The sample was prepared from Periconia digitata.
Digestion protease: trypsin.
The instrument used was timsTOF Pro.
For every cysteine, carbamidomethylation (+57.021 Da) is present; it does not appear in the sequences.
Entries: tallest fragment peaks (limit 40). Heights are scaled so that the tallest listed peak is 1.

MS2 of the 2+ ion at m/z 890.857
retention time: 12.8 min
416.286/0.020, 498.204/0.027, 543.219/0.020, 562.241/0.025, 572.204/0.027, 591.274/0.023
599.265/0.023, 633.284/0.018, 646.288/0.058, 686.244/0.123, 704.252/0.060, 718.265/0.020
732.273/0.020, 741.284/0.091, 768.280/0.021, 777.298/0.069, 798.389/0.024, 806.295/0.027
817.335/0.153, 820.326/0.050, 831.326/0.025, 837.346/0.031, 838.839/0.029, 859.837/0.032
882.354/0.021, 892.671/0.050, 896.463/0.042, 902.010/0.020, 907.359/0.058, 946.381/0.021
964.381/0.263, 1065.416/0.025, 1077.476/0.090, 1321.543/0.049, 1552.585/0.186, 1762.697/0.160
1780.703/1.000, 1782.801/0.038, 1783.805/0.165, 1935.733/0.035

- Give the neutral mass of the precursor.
  Neutral mass: 1779.699 Da; formula: (m/z − 1.00728) × 2.

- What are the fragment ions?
  646.288,y(5)
907.359,y(7) +TC
964.381,y(8) +G
1077.476,y(9) +I
1321.543,y(11) +ED
741.284,y(12)^2 +C
1552.585,y(13) +A
704.252,b(6)
817.335,b(7) +I
946.381,y(8)-H2O
732.273,y(12)-H2O^2
768.280,y(13)-NH3^2
686.244,b(6)-H2O
882.354,prec-NH3^2
1780.703,prec

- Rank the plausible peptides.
  EVACEDIGTCNNDQR (confidence 0.99)

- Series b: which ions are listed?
  b6 and b7.

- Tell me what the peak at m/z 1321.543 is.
  The annotation at m/z 1321.543 is y(11), which stands for the last 11 residues (EDIGTCNNDQR), charge 1+.

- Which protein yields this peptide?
  Mannan endo-1,6-alpha-mannosidase (PDIGIT_LOCUS1408, A0A9W4U4S6), residues 302 to 316.